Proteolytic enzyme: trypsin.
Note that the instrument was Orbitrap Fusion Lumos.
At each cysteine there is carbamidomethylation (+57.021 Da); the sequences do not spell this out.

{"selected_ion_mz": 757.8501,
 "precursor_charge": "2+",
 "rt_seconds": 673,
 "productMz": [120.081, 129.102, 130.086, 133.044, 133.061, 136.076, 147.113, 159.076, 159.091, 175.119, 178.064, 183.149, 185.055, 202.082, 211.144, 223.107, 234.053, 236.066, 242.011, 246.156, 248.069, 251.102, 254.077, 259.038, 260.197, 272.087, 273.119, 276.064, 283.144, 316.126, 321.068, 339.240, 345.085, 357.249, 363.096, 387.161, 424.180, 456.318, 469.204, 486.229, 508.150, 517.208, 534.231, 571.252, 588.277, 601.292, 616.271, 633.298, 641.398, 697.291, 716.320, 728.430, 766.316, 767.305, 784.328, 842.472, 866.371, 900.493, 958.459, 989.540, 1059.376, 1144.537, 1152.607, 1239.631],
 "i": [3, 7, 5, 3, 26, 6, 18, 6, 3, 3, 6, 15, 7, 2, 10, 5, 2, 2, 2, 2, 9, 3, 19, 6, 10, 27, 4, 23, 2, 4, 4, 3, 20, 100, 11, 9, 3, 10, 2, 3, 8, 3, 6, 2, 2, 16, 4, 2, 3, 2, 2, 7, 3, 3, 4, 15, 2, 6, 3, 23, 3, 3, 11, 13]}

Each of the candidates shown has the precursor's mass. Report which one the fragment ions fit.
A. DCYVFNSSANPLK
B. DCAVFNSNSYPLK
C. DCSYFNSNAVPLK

The answer is C.

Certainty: 0.99
Annotated peaks: {"120.081": "imm(F)", "129.102": "y1-H2O", "130.086": "y1-NH3", "133.044": "imm(C(cam))", "136.076": "imm(Y)", "147.113": "y1", "183.149": "internal PL-CO", "202.082": "internal NS", "211.144": "internal PL", "223.107": "internal SY-CO", "248.069": "a2", "251.102": "internal SY", "260.197": "y2", "273.119": "internal SNA", "276.064": "b2", "316.126": "internal NSN", "339.240": "y3-H2O", "345.085": "b3-H2O", "357.249": "y3", "363.096": "b3", "387.161": "internal NSNA", "456.318": "y4", "508.150": "b4-H2O", "641.398": "y6", "728.430": "y7", "842.472": "y8", "989.540": "y9", "1059.376": "b9", "1152.607": "y10", "1239.631": "y11"}